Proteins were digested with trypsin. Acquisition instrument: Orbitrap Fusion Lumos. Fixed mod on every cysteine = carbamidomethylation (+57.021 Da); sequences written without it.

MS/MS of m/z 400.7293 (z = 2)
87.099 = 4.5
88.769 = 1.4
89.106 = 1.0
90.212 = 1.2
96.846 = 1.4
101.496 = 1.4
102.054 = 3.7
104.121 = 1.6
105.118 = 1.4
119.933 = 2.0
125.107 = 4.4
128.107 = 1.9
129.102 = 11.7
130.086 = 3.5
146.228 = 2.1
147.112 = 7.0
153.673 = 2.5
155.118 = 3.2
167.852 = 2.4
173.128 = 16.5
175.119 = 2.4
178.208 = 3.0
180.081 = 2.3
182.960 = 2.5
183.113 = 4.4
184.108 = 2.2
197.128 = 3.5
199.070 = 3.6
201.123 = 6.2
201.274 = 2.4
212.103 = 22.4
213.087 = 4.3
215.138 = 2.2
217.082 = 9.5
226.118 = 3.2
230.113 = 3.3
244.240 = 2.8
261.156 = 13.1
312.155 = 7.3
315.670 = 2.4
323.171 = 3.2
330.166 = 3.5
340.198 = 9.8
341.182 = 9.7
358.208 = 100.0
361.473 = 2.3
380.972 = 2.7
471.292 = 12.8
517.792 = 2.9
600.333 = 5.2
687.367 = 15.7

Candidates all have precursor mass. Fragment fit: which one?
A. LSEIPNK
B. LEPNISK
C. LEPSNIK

The answer is A, LSEIPNK.

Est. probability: 0.99
Annotated peaks: imm E = 102.054, y1-H2O = 129.102, y1-NH3 = 130.086, y1 = 147.112, a2 = 173.128, b2-H2O = 183.113, int(PN-CO) = 184.108, int(SE-H2O) = 199.070, b2 = 201.123, int(PN) = 212.103, int(SE) = 217.082, y2 = 261.156, b3-H2O = 312.155, b3 = 330.166, y3-H2O = 340.198, y3-NH3 = 341.182, y3 = 358.208, y4 = 471.292, y5 = 600.333, y6 = 687.367